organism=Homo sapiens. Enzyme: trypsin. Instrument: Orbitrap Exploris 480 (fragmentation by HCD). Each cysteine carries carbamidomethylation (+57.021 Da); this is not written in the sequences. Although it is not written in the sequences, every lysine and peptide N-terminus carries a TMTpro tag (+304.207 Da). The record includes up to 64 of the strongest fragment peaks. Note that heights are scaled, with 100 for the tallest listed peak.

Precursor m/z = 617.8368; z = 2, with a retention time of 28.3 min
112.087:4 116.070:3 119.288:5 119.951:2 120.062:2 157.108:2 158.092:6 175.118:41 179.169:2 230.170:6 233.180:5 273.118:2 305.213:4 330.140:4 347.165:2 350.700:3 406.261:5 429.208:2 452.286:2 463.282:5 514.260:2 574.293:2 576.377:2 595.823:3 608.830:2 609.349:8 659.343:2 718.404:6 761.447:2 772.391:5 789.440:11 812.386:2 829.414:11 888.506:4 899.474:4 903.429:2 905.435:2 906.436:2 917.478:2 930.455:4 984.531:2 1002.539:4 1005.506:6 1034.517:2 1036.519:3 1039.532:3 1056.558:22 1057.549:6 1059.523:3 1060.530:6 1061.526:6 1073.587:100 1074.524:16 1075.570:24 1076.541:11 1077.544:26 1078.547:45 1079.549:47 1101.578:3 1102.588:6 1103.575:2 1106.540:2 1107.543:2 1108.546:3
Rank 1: TGPTGAVGDR [99%]
Modifications: only the fixed ones
Molecular formula: C45[13C]7H88N14[15N]2O18
Monoisotopic mass: 1233.6638 Da
Matched intensity: 22%
Cleavages seen: 7 of 9
Species: Homo sapiens
Termini: one end was not made by the enzyme
Fragment ions: 112.09 is imm R-NH3 | 157.11 is y1-H2O | 158.09 is y1-NH3 | 175.12 is y1 | 273.12 is y2-NH3 | 305.21 is intact tag | 330.14 is y3-NH3 | 347.17 is y3 | 406.26 is b1 | 429.21 is y4-NH3 | 463.28 is b2 | 574.29 is y6 | 608.83 is parent-H2O(2+) | 718.40 is b5 | 761.45 is a6 | 772.39 is y8 | 789.44 is b6 | 812.39 is y9-NH3 | 829.41 is y9 | 888.51 is b7